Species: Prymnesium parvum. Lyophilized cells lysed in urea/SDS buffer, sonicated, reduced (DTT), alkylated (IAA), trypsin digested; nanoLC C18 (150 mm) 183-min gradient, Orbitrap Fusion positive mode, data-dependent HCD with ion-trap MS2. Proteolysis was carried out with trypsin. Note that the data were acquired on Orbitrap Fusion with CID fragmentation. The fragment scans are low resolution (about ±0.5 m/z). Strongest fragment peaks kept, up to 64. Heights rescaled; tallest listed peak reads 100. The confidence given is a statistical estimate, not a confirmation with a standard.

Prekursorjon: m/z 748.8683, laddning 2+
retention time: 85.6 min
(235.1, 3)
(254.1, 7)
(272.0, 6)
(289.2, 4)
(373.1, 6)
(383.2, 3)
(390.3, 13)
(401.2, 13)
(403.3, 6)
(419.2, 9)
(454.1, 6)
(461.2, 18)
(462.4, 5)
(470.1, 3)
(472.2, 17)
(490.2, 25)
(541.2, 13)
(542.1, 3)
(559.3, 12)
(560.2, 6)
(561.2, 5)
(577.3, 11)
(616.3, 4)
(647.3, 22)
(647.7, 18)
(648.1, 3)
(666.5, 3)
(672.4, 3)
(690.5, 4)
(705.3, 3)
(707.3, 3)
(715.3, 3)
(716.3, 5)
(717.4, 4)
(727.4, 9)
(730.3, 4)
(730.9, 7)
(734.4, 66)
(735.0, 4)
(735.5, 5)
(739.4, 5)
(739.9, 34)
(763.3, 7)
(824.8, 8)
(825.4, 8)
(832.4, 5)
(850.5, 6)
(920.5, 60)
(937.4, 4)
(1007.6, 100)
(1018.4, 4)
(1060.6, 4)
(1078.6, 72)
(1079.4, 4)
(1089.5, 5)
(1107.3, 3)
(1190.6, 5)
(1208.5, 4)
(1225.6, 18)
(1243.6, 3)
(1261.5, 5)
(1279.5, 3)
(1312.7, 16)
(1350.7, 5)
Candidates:
1. SPSFASWSSVATAAK | 0.99
PTMs: none
Monoisotopic mass: 1495.7307 Da
Precursor mass error: -5.8 ppm
Backbone bonds with an ion: 14 of 14
Observed mass: 1495.722 Da
Matched peaks:
y3	289.2
y4	390.3
y5	461.2
y7	647.3
y8	734.4
y9	920.5
y10	1007.6
y11	1078.6
y12	1225.6
y13	1312.7
y14++	705.3
b4	419.2
b5	490.2
b6	577.3
b7	763.3
b8	850.5
b9	937.4
b12	1208.5
b13	1279.5
b14	1350.7
y4-NH3	373.1
y8-H2O	716.3
y11-H2O	1060.6
b3-H2O	254.1
b4-H2O	401.2
b5-H2O	472.2
b6-H2O	559.3
b8-H2O	832.4
b10-H2O	1018.4
b11-H2O	1089.5
b12-H2O	1190.6
b13-H2O	1261.5
prec-H2O++	739.9